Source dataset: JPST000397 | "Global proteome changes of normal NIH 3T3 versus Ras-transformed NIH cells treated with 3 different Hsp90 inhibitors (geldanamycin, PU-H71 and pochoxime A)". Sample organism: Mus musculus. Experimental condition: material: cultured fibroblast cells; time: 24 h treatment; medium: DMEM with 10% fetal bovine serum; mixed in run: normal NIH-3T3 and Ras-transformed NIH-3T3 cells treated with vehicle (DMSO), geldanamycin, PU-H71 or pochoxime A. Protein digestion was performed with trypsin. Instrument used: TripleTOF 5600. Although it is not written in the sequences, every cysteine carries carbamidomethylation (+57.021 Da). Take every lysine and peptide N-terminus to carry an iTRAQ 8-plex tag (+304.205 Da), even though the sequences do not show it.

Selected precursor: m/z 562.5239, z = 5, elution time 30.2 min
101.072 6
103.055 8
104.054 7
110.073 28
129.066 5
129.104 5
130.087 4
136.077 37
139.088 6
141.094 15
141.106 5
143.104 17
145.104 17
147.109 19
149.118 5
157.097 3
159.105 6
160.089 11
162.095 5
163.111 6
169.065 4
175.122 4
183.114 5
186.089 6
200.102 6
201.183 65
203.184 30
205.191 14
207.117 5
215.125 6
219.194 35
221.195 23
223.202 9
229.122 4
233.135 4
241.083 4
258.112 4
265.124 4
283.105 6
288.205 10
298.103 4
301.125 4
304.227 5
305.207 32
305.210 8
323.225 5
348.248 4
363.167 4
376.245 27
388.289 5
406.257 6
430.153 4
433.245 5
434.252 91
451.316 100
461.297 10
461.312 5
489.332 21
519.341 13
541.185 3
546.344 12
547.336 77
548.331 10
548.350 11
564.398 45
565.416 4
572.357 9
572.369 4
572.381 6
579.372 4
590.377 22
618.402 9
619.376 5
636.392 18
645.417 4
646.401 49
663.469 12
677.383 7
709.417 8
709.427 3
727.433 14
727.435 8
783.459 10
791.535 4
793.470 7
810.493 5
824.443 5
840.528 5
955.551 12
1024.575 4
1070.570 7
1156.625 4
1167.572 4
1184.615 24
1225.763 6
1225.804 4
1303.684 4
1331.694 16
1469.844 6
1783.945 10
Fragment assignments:
m/z 451.32: y1
m/z 564.40: y2
m/z 663.47: y3
m/z 791.54: y4
m/z 434.25: b1
m/z 547.34: b2
m/z 646.40: b3
m/z 793.47: b4
m/z 1225.76: b5
m/z 1469.84: b7
m/z 1783.95: b10
m/z 406.26: a1
m/z 519.34: a2
m/z 618.40: a3
m/z 430.15: internal EDGQ
m/z 709.42: internal FKE
m/z 824.44: internal FKED
m/z 136.08: Imm-Y
m/z 305.21: whole tag
Leading candidate: ELVFKEDGQEYAQVIK (confident, 99%)
Mods: only the fixed ones
Calculated monoisotopic mass: 2807.5837 Da
Precursor mass error: -0.2 ppm
Matched intensity: 38%
Observed mass: 2807.583 Da